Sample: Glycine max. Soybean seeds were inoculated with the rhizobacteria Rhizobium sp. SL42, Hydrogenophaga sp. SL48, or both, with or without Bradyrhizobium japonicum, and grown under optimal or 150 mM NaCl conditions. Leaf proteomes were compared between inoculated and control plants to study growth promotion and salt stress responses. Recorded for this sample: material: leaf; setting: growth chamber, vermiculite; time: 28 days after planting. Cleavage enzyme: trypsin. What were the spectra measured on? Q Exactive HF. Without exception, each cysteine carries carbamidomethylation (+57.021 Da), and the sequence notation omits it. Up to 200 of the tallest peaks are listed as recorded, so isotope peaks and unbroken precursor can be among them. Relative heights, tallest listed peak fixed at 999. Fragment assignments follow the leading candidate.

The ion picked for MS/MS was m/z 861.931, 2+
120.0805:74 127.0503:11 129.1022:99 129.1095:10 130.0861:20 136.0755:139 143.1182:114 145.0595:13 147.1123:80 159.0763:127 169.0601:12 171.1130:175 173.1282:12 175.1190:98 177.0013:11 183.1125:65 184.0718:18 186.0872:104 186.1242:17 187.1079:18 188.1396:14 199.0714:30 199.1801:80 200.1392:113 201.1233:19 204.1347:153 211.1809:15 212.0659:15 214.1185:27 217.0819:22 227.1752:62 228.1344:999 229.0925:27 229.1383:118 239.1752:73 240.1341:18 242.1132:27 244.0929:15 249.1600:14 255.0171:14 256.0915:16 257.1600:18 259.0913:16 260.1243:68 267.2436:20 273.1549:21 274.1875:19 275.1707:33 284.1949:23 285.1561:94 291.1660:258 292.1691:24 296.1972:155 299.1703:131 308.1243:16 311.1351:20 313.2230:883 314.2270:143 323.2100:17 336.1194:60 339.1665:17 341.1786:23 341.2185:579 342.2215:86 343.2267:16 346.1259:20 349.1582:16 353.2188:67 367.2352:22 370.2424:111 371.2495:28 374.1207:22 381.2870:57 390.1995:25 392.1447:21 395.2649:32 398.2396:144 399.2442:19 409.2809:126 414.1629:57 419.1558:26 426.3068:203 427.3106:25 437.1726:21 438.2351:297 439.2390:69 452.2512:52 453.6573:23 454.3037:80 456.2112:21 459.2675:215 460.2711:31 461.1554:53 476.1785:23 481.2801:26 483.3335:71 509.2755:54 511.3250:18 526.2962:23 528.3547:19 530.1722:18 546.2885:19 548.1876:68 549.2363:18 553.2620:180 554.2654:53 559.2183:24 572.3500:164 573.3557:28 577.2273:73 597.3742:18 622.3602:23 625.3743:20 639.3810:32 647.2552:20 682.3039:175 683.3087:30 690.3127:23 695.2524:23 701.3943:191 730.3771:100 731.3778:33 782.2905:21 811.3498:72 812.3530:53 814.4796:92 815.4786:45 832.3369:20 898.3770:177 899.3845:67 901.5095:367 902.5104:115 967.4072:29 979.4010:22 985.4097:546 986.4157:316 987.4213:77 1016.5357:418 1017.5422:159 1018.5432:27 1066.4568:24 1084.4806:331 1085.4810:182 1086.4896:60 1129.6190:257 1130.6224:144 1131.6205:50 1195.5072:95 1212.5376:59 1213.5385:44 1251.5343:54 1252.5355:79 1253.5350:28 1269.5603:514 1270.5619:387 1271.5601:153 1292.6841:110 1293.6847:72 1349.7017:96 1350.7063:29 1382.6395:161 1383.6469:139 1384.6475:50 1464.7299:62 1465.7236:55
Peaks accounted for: 147.1123: y1+ +K, 204.1347: y2+ +G, 291.1660: y3+ +S, 438.2351: y4+ +F, 553.2620: y5+ +D, 682.3039: y6+ +E, 811.3498: y7+ +E, 898.3770: y8+ +S, 985.4097: y9+ +S, 1084.4806: y10+ +V, 1212.5376: y11+ +Q, 1269.5603: y12+ +G, 1382.6395: y13+ +L, 171.1130: b2+ +LG, 228.1344: b3+ +G, 341.2185: b4+ +L, 454.3037: b5+ +L, 511.3250: b6+ +G, 639.3810: b7+ +Q, 129.1022: y1-H2O+, 130.0861: y1-NH3+, 186.1242: y2-H2O+, 187.1079: y2-NH3+, 273.1549: y3-H2O+, 967.4072: y9-H2O+, 1195.5072: y11-NH3+, 1252.5355: y12-NH3+, 323.2100: b4-H2O+, 622.3602: b7-NH3+, 143.1182: a2+, 200.1392: a3+, 313.2230: a4+, 426.3068: a5+, 127.0503: int(SG-H2O), 145.0595: int(SG), 186.0872: int(GQ), 199.0714: int(SE-H2O), 199.1801: int(LL-CO), 217.0819: int(SE), 227.1752: int(LL), 259.0913: int(EE), 284.1949: int(GLL), 285.1561: int(GQV), 299.1703: int(LGQ), 346.1259: int(SEE), 374.1207: int(EED), 392.1447: int(EDF), 398.2396: int(LGQV), 461.1554: int(SEED), 120.0805: immonium F, 229.1383: b3+ isotope, 292.1691: y3+ isotope, 314.2270: a4+ isotope, 342.2215: b4+ isotope, 343.2267: b4+ 2nd isotope, 399.2442: int(LGQV) isotope, 427.3106: a5+ isotope, 439.2390: y4+ isotope, 554.2654: y5+ isotope, 683.3087: y6+ isotope, 812.3530: y7+ isotope, 899.3845: y8+ isotope, 986.4157: y9+ isotope, 987.4213: y9+ 2nd isotope, 1085.4810: y10+ isotope, 1086.4896: y10+ 2nd isotope, 1213.5385: y11+ isotope, 1253.5350: y12-NH3+ isotope, 1270.5619: y12+ isotope, 1271.5601: y12+ 2nd isotope, 1383.6469: y13+ isotope, 1384.6475: y13+ 2nd isotope
Call: LGGLLGQVSSEEDFSGK
Match probability: 0.99
Formula: C74H119N19O28 | Theoretical neutral mass: 1721.8472 Da | Cleavages seen: 15 of 16 | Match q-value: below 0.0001 | Protein: Cytosol aminopeptidase domain-containing protein (LOC100808230, I1N7G4) | Order not shown by the fragments: L1-G2